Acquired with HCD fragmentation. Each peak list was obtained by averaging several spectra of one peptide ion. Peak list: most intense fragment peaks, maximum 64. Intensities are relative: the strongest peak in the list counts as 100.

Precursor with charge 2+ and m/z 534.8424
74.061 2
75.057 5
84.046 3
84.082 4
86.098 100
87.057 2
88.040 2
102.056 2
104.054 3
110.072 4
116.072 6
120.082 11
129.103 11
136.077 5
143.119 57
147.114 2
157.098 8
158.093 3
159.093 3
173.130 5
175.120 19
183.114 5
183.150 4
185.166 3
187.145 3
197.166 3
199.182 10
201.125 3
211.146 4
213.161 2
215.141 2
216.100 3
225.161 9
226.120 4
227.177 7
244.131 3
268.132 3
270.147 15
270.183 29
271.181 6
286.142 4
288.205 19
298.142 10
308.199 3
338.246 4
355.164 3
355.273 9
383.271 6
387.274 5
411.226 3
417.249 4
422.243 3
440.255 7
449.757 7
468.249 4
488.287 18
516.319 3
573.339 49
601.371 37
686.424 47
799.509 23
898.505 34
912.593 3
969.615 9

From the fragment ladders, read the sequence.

Precursor m/z = 534.8424, charge = 2+, neutral mass = 1067.670 Da.

From a start of water plus a proton (19.018), the y ions read from the C-terminal end:
y1 175.120: +156.102 = R
y2 288.205: +113.085 = L/I
y3 387.274: +99.069 = V
y4 516.319: +129.045 = E
y5 573.339: +57.020 = G
y6 686.424: +113.085 = L/I
y7 799.509: +113.085 = L/I
y8 912.593: +113.084 = L/I
y9 969.615: +57.022 = G
The last y ion falls 99.06 short of MH+, which corresponds to V

b ions in order from the N-terminus, measured from a proton (1.007):
b? 157.098: +156.091 = a mass that would fit R, or G + V
b? 270.183: +113.085 = L/I
b? 383.271: +113.088 = L/I

matched_peptide = VGLLLGEVIR; calculated_mass = 1067.670 Da. The mass differences alone cannot distinguish L from I.

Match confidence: high, 99%
Fragment annotation: 175.120 y1; 288.205 y2; 387.274 y3; 516.319 y4; 573.339 y5; 686.424 y6; 799.509 y7; 912.593 y8; 969.615 y9; 157.098 b2; 270.183 b3; 383.271 b4; 158.093 y1-NH3; 271.181 y2-NH3; 129.103 a2; 355.273 a4; 185.166 int. VI-CO; 199.182 int. LL-CO; 213.161 int. VI; 227.177 int. LL; 268.132 int. GEV-H2O; 286.142 int. GEV; 84.046 imm(E-H2O); 86.098 imm(L/I); 102.056 imm(E)